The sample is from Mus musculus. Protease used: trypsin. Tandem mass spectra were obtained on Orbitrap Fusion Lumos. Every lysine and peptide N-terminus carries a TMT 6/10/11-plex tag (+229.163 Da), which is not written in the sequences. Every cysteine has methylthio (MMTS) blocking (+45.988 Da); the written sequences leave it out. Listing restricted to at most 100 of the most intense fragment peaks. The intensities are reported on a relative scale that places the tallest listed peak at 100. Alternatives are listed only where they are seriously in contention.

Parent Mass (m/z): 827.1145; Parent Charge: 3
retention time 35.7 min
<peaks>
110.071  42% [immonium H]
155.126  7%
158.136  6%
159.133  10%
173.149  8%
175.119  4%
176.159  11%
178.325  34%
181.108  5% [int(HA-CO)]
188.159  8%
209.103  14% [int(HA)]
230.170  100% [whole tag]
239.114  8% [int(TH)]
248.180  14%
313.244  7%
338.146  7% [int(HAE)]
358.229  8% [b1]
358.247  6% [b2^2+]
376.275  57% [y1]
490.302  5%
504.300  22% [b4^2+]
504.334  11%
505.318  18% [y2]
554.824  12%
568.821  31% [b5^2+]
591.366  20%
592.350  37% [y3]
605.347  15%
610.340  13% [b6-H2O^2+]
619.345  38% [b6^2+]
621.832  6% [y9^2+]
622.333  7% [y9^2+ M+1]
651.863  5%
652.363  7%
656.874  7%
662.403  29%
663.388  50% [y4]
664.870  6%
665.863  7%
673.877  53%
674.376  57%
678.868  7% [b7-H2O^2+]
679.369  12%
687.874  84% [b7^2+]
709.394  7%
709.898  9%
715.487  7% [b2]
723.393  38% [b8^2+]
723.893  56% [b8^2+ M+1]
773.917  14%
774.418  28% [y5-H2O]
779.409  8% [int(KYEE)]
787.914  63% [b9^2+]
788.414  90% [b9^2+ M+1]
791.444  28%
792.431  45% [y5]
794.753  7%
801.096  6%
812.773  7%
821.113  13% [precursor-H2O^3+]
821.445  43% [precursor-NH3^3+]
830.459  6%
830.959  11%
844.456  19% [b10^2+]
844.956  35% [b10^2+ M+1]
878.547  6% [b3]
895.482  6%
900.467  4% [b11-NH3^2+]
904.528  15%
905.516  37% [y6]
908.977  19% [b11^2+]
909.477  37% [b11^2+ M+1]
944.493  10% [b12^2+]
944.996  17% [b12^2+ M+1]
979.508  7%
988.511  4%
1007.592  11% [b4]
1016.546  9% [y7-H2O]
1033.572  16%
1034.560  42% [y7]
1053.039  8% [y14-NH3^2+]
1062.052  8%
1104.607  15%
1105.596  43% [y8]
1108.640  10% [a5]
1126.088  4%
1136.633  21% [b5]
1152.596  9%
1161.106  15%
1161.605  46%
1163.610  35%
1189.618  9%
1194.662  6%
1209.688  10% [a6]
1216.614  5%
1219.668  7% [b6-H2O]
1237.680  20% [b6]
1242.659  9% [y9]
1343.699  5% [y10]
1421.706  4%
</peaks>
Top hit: QKYEETHAELEASQ[Deamidated]K
Probability correct: 0.95
Modified residues: deamidation on Q14 | Elemental formula: C100[13C]12H178N23[15N]3O36 | Calculated monoisotopic mass: 2478.3211 Da | Precursor mass error: +0.2 ppm | Explained intensity: 67% | Measured neutral mass: 2478.322 Da